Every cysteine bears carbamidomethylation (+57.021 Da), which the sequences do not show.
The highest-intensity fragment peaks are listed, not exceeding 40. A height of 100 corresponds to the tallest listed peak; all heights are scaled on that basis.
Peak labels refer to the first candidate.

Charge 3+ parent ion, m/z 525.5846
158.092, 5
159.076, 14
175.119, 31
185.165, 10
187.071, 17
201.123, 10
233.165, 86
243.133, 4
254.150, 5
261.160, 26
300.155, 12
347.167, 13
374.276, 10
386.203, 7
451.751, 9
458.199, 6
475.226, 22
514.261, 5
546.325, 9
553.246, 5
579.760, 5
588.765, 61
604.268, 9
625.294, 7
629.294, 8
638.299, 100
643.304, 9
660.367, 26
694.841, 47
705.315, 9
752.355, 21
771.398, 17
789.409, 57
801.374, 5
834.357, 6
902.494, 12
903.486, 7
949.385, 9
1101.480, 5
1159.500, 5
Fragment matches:
158.092	y1-NH3
159.076	a2
175.119	y1
187.071	b2
300.155	b3
347.167	y3
458.199	y4-NH3
475.226	y4
553.246	y9^2
579.760	y10-H2O^2
588.765	y10^2
604.268	y5
629.294	y11-H2O^2
638.299	y11^2
643.304	b12^2
694.841	y12^2
705.315	y6
752.355	y13^2
834.357	y7
949.385	y8
1159.500	y10-NH3
Interpretation: ADIVARDETEQGDR
Estimated probability: 0.99
Mods: none
Monoisotopic mass: 1573.7332 Da
Cleavages seen: 13 of 13
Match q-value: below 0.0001
Protein: 3-dehydroquinate synthase (aroB, Q5LSX9)
Probable second peptide in the scan: FLENGDKVK, 2+, precursor 525.28. Ions: b2 261.160, y3 374.276, y5 546.325, y6 660.367, y7 789.409, y8 902.494

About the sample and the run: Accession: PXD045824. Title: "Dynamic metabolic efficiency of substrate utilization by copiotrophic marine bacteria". The study covers Alteromonas macleodii and Ruegeria pomeroyi DSS-3. Conditions of this sample: strain: DSS-3; material: cells; medium: glucose + acetate. Digestion enzyme: trypsin. Measured on Orbitrap Fusion.